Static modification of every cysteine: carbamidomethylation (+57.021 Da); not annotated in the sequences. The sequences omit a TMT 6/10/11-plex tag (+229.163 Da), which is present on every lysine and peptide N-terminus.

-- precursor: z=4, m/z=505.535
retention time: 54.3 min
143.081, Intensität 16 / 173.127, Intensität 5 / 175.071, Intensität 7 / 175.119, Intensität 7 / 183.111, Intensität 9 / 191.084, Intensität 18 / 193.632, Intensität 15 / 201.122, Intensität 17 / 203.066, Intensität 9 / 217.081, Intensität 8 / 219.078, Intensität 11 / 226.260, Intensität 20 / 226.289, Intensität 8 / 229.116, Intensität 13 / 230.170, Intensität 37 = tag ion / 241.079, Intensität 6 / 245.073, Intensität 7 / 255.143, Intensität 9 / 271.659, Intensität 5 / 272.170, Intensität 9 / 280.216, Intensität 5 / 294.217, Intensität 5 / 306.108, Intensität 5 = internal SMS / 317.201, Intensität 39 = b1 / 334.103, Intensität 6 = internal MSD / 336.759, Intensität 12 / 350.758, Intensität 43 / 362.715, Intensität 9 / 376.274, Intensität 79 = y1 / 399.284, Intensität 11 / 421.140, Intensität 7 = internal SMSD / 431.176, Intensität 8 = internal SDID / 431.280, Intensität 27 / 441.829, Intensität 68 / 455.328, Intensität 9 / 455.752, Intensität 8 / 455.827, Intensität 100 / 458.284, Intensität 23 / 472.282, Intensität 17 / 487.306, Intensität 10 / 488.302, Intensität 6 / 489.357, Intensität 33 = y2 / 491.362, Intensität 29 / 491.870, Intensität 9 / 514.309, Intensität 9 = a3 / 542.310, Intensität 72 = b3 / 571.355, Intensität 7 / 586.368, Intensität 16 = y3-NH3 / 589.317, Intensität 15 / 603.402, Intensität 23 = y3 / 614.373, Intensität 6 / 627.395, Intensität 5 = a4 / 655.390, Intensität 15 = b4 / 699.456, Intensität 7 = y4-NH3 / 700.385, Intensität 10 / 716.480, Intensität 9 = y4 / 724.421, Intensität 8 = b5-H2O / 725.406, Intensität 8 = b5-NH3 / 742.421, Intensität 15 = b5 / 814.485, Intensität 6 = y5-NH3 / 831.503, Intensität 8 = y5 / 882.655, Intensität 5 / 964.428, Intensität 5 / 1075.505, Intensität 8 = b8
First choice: SPQISMSDIDLNLK [confident]
Chemical formula: C82[13C]8H153N19[15N]2O28S
Calculated mass: 2018.1124 Da
Share of listed intensity explained: 40%
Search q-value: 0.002
From protein: Neuroblast differentiation-associated protein AHNAK (AHNAK, Q09666)
Taxon: Homo sapiens
Neutral mass: 2018.111 Da

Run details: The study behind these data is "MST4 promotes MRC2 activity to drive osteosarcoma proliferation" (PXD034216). Taxonomy: Homo sapiens. Sample details: strain: SaOS-2; material: osteosarcoma cells; tmt mix: MST4 overexpression and empty vector control, three replicates each. Cleavage enzyme: trypsin. The mass spectrometer used was Orbitrap Fusion, with HCD as the fragmentation method.